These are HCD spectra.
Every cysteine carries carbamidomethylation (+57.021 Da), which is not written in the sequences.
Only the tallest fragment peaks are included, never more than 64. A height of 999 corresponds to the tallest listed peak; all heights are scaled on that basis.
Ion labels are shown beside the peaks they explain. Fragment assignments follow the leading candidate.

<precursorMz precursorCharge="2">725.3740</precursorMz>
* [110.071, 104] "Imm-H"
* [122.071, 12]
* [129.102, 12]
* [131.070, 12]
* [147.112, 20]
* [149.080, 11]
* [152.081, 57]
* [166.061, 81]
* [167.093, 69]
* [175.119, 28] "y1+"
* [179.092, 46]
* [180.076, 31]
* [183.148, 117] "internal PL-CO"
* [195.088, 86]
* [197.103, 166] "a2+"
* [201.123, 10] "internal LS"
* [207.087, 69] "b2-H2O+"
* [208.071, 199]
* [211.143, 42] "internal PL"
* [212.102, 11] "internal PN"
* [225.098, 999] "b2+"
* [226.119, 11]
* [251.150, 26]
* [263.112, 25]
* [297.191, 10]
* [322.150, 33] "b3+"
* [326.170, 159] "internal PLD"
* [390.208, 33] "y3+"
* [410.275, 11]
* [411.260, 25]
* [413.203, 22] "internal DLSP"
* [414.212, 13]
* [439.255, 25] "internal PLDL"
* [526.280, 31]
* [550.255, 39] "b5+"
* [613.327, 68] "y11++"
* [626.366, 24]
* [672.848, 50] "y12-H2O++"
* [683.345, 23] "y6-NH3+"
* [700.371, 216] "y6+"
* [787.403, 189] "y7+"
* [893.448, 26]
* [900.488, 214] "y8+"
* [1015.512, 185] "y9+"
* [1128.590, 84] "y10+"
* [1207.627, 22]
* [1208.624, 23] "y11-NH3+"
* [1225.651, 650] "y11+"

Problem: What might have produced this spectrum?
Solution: SHPLDLSPNVQSR (99%)

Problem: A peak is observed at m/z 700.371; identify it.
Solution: Peak at m/z 700.371, assigned y6+: the last 6 residues (PNVQSR), charge 1+.

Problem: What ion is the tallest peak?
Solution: m/z 225.098 corresponds to b2+, i.e. the first 2 residues (SH), charge 1+.